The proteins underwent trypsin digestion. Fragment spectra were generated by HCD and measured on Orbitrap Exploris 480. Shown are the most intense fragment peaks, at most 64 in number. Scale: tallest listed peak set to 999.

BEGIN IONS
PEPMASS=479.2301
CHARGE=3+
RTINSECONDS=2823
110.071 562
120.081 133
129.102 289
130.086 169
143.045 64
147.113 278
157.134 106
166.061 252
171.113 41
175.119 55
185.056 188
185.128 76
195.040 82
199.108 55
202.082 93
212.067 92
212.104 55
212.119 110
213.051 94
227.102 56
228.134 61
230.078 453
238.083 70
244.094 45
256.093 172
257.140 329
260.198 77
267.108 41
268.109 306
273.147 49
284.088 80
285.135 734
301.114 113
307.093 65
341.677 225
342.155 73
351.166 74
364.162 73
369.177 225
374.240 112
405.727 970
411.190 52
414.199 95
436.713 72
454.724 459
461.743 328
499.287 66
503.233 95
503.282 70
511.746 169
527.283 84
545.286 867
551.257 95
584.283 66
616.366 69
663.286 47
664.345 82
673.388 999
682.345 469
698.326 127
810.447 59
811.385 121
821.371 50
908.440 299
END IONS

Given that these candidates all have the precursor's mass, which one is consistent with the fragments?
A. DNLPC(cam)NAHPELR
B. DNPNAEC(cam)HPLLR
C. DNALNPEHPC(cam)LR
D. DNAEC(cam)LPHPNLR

Option C. Matched b and y fragment ions: 2 for A, 2 for B, 12 for C and 3 for D.

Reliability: 99%
Peak identities:
545.286,y4
110.071,immonium H
682.345,y5
454.724,y7^2+
230.078,b2
908.440,y7
341.677,y5^2+
511.746,y8^2+
811.385,y6
301.114,b3
414.199,b4
503.233,y8-17^2+
213.051,b2-17
202.082,a2
212.067,b2-18
284.088,b3-17
364.162,int. PEH
175.119,y1
273.147,y4^2+
Looks chimeric with: FHGLENLK/2 at m/z 479.26, with y1 147.113, y2 260.198, b2 285.135, b3 342.155, y3 374.240, y4 503.282, b5 584.283, y5 616.366, y6 673.388, b6 698.326, y7 810.447